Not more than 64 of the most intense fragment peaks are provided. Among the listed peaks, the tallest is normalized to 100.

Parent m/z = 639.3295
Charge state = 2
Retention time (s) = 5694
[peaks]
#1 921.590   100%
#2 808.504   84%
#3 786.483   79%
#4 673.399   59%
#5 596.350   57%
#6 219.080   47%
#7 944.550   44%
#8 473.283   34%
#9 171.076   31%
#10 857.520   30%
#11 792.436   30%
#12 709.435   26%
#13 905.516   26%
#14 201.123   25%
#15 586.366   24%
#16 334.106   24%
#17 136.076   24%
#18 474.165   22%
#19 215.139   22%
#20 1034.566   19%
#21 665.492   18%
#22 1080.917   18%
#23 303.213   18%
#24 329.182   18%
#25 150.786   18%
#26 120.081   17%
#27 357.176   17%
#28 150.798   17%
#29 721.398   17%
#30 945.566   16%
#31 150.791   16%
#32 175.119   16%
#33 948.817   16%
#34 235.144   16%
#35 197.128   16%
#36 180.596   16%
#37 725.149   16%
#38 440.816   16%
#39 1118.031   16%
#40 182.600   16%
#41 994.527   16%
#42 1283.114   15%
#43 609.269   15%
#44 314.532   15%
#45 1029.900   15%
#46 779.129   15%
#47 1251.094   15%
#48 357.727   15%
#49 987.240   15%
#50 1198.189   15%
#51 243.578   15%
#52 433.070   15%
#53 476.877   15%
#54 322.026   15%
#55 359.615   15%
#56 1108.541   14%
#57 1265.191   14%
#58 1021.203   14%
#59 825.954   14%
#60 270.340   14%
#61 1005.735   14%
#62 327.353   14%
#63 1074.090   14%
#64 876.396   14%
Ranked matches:
1. DMSSALSLANIR, 99%
Modified residues: none
Chemical formula: C52H92N16O19S
Theoretical neutral mass: 1276.6445 Da
Precursor error: -0.1 ppm
Intensity explained: 25%
Cleavages seen: 7 of 11
Source protein: chorismate mutase (CHLRE_03g155200v5, A8J7L1)
Protein positions: 46-57
Observed mass: 1276.644 Da
Peak annotations: {"175.12": "y1", "219.08": "a2", "334.11": "b3", "473.28": "y4", "474.17": "b5-18", "586.37": "y5", "673.40": "y6", "786.48": "y7", "857.52": "y8", "944.55": "y9"}

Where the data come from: The origin of the sample is Chlamydomonas reinhardtii. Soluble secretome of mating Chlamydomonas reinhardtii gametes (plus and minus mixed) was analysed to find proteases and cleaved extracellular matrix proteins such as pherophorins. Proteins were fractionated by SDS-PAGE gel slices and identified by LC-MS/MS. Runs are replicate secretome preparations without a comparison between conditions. The protease here was trypsin. Run on Orbitrap Fusion.